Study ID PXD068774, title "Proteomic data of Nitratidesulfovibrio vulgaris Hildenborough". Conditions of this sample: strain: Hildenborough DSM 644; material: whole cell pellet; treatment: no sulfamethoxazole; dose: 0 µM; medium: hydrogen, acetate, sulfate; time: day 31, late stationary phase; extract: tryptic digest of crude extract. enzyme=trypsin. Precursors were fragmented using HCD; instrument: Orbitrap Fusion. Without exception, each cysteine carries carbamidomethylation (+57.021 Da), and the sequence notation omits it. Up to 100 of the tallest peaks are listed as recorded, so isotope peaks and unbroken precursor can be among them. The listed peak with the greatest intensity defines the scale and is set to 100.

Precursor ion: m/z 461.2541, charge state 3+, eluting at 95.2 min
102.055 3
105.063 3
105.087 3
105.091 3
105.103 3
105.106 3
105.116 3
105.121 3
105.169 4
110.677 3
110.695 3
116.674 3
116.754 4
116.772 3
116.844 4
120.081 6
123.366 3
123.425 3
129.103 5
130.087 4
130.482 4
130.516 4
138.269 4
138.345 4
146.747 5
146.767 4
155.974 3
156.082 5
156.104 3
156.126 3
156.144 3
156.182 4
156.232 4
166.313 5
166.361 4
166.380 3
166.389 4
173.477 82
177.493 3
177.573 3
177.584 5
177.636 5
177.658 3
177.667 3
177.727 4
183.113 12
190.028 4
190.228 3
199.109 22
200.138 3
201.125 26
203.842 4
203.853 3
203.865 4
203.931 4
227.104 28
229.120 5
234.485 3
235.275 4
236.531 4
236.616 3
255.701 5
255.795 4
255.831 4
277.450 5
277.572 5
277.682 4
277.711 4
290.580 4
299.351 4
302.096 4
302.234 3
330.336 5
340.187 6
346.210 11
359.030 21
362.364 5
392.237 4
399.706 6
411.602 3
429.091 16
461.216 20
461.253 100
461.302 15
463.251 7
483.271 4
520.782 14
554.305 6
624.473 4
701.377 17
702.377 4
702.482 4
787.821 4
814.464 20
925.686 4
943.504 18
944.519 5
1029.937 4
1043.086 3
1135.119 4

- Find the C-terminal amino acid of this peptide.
  Residue: lysine (K).

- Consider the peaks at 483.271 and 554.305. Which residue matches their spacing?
  The difference is 71.034, which corresponds to alanine (A), residue mass 71.037.

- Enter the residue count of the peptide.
  13 amino acid residues.

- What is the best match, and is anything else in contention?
  EVLPELFAHAGAK (0.99)

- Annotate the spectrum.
  y4: 346.210
y5: 483.271
y6: 554.305
y7: 701.377
y8: 814.464
y9: 943.504
y10^2: 520.782
b2: 229.120
y1-H2O: 129.103
y1-NH3: 130.087
y9-H2O^2: 463.251
a1: 102.055
a2: 201.125
precursor^3: 461.253
int LPE: 340.187
F immonium: 120.081
y7+i: 702.377

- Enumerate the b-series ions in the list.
  b2.

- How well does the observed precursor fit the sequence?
  The calculated m/z comes out at 461.2540, for an error of +0.2 ppm.

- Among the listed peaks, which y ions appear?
  y4, y5, y6, y7, y8, y9 and y10.